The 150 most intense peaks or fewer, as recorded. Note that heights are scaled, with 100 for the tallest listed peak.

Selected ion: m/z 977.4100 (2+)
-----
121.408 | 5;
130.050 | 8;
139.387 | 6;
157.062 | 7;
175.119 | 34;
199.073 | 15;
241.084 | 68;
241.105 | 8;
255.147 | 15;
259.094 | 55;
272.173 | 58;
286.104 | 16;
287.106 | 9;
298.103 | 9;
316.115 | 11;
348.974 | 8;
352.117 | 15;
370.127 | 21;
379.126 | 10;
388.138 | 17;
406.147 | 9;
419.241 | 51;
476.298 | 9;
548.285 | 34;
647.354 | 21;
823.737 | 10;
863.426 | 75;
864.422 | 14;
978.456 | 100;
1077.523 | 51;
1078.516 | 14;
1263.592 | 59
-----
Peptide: SSEEEEGEVDSEVEFPR (0.90)
Modified residues: none | Calculated monoisotopic mass: 1952.8123 Da | Intensity explained: 73% | From protein: Mitogen-activated protein kinase kinase kinase 13 (MAP3K13, O43283) | Observed mass: 1952.805 Da | Residues the ladder does not order: S1-E6, G7-E8, V9-D10, S11-E12
Peaks accounted for: 157.062 b2-H2O, 175.119 y1, 241.084 internal EE-H2O, 255.147 y2-NH3, 259.094 internal EE, 272.173 y2, 286.104 b3-H2O, 298.103 internal EEG-H2O, 316.115 internal EEG, 370.127 internal EEE-H2O, 388.138 internal EEE, 419.241 y3, 548.285 y4, 647.354 y5, 863.426 y7, 864.422 y7 iso1, 1077.523 y9, 1263.592 y11

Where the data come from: The sample is from Homo sapiens. Fragmentation = HCD.